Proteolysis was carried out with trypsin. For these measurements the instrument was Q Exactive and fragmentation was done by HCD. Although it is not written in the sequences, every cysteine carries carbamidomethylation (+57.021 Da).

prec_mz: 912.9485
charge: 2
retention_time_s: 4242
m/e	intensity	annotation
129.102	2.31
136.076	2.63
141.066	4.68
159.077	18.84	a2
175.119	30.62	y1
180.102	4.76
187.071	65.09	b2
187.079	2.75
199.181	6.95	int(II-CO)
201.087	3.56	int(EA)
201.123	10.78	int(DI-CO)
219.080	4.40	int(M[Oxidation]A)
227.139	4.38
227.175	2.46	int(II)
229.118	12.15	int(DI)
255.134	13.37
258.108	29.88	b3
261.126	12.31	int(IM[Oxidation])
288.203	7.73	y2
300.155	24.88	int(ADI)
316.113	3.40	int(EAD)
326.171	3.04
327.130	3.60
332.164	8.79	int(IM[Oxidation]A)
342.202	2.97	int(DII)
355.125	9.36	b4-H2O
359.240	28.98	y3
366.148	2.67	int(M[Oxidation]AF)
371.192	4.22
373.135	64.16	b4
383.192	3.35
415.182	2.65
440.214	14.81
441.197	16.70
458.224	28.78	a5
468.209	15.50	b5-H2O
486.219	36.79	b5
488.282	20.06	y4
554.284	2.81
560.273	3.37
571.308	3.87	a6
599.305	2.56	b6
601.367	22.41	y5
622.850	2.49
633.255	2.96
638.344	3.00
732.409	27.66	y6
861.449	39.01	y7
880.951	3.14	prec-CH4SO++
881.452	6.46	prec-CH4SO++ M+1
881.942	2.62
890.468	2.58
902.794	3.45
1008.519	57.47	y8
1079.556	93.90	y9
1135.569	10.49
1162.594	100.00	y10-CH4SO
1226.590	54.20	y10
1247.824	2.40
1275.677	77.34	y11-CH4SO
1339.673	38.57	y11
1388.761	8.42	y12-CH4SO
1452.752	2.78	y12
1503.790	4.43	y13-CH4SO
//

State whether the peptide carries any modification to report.
Yes, it bears oxidation on M7.

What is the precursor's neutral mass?
Using (m/z − 1.00728) × 2, the mass is 1823.882 Da.

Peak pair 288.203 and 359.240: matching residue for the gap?
A difference of 71.037 is observed; it matches alanine (A), residue mass 71.037.

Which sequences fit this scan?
{"GEADIIM[Oxidation]AFEMLEALR": "99%"}

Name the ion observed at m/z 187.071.
m/z 187.071 is b2: the first 2 residues (GE), charge 1+.